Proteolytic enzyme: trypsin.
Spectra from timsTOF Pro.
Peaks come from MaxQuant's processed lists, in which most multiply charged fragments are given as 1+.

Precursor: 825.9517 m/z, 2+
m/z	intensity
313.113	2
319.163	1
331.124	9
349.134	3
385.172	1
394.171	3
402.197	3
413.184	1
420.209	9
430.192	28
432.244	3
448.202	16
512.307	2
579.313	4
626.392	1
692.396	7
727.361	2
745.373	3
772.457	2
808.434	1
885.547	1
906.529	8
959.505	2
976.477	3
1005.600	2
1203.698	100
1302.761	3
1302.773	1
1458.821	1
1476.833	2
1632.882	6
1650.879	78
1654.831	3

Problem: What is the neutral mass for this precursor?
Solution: From (m/z − 1.00728) × 2 we get 1649.889 Da.

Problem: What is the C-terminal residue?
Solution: Residue: lysine (K).

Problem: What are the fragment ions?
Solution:
y3 319.163
b4-H2O 331.124
b4 349.134
a5 420.209
b5-H2O 430.192
y4 432.244
b5 448.202
int(PTVK[hydroxyisobutyryl]) 512.307
y5 579.313
y6 692.396
b8-H2O 727.361
b8 745.373
int(PTVK[hydroxyisobutyryl]LF) 772.457
y7 906.529
b9 959.505
y8 1005.600
y10 1203.698
y11 1302.761
y13-H2O 1458.821
y13 1476.833

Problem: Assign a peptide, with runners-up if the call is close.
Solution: SSSSVPTVK[hydroxyisobutyryl]LFIDGK
Conf.: 90%

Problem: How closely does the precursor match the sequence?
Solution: From the calculated m/z, 825.9511, an error of +0.8 ppm follows.

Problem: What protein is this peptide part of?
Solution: Methylmalonate-semialdehyde/malonate-semialdehyde dehydrogenase [acylating], mitochondrial (Aldh6a1, Q9EQ20), residues 33 to 47.